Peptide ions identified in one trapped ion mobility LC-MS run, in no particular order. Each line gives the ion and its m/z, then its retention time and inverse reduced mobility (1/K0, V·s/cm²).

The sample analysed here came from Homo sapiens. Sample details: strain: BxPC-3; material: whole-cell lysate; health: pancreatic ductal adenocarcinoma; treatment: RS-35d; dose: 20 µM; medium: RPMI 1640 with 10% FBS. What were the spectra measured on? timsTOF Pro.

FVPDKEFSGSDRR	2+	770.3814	17.6	1.034
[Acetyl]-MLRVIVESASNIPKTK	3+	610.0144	46.8	0.930
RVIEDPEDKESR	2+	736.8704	13.1	1.045
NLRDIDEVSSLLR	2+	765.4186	39.4	1.003
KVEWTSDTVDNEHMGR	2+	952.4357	21.9	1.122
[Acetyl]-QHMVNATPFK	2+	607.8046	23.1	0.926
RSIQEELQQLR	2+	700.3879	30.4	0.986
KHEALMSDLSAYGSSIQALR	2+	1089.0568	38.1	1.235
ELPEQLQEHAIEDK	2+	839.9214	26.9	1.088
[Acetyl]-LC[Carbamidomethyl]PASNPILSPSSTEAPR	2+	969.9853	32.3	1.213
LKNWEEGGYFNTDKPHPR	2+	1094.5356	23.0	1.206
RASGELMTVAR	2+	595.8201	17.9	0.917
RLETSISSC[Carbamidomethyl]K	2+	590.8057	14.2	0.901
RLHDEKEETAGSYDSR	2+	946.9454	11.7	1.102
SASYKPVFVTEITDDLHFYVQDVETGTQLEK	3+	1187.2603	58.6	1.148
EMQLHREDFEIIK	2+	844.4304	30.4	1.086
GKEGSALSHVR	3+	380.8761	7.7	0.731
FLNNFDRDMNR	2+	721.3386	26.6	1.005
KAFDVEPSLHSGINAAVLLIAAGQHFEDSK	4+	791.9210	51.2	1.056
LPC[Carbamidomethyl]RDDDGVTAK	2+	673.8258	14.8	0.955
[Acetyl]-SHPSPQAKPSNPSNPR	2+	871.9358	13.1	1.054
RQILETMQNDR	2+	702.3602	19.7	0.972
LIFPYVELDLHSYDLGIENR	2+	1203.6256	54.5	1.342
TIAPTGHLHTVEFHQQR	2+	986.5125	20.5	1.136
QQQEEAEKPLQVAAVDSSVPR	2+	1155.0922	28.8	1.224
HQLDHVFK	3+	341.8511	15.1	0.705
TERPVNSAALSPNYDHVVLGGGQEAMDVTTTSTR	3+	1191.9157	34.8	1.139
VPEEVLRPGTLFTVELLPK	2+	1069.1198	49.6	1.250
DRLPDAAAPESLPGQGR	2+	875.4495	27.1	1.075
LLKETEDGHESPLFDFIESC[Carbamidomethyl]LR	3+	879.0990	50.5	1.009
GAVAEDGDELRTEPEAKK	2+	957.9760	17.1	1.138